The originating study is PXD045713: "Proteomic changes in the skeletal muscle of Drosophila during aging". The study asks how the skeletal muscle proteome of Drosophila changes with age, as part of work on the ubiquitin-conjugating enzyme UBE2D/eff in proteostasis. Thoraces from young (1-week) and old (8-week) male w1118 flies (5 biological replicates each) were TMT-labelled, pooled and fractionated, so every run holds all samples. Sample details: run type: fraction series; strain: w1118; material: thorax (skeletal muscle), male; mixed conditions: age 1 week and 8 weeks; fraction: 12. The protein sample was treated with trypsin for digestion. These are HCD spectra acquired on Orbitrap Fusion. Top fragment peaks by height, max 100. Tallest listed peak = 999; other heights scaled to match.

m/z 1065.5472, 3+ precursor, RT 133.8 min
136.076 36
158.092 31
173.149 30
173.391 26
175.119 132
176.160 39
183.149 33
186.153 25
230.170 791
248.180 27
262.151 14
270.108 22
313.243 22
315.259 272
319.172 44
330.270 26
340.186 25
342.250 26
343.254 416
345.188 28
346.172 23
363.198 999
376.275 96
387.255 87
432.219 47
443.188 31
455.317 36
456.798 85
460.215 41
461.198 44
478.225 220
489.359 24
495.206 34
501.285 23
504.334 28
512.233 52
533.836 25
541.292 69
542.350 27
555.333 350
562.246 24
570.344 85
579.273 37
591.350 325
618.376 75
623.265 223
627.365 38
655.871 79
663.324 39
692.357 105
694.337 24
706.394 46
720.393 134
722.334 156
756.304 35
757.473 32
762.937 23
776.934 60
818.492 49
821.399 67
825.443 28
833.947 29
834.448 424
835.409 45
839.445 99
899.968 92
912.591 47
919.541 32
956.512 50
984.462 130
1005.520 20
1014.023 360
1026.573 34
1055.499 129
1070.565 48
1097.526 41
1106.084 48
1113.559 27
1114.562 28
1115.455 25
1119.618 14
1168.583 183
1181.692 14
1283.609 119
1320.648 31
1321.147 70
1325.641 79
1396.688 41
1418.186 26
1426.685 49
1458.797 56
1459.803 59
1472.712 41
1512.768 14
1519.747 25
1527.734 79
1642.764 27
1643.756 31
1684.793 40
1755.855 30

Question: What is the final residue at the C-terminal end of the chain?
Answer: Arginine, R.

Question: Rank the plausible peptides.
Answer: (+229.16)-LPDK(+229.16)PGDEELDMLDLAYELTDTSR
Est. probability: 99%
Next best: none

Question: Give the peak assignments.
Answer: y3 at 363.20, whole tag at 230.17, b11++ at 834.45, b1 at 343.25, b14++ at 1014.02, b3 at 555.33, b7++ at 591.35, a1 at 315.26, y4 at 478.23, y10 at 1168.58, b9++ at 720.39, y1 at 175.12, y8 at 984.46, y9 at 1055.50, y11 at 1283.61, y6 at 692.36, internal-PDK(+229.16)PGD at 839.45, b12++ at 899.97, b4++ at 456.80, internal-PDK(+229.16) at 570.34, y13 at 1527.73, b8++ at 655.87, y21++ isotope at 1321.15, y7 at 821.40, b10++ at 776.93, b13++ at 956.51, y23++ at 1426.69, b16++ at 1106.08, b15++ at 1070.57, b4 at 912.59, y4-NH3 at 461.20, y4-H2O at 460.22, y12 at 1396.69, internal-DK(+229.16)PG at 627.37, y5 at 579.27, immonium Y at 136.08, internal-K(+229.16)P at 455.32, y1-NH3 at 158.09, y21++ at 1320.65, y14 isotope at 1643.76, y15 at 1755.86, y3-H2O at 345.19, b11-H2O++ at 825.44, y14 at 1642.76, y23-NH3++ at 1418.19, b6++ at 533.84, y5-NH3 at 562.25, y3-NH3 at 346.17, internal-PGD at 270.11, y2 at 262.15, b7 at 1181.69

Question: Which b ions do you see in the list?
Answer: b1, b3, b4, b6, b7, b8, b9, b10, b11, b12, b13, b14, b15 and b16.

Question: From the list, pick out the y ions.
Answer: y1, y2, y3, y4, y5, y6, y7, y8, y9, y10, y11, y12, y13, y14, y15, y21 and y23.

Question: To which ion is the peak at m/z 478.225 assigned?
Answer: m/z 478.225 corresponds to y4, i.e. the last 4 residues (DTSR), charge 1+.

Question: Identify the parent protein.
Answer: Adrenodoxin-like protein 2, mitochondrial (Fdx2, Q8SZA8), residues 101 to 124.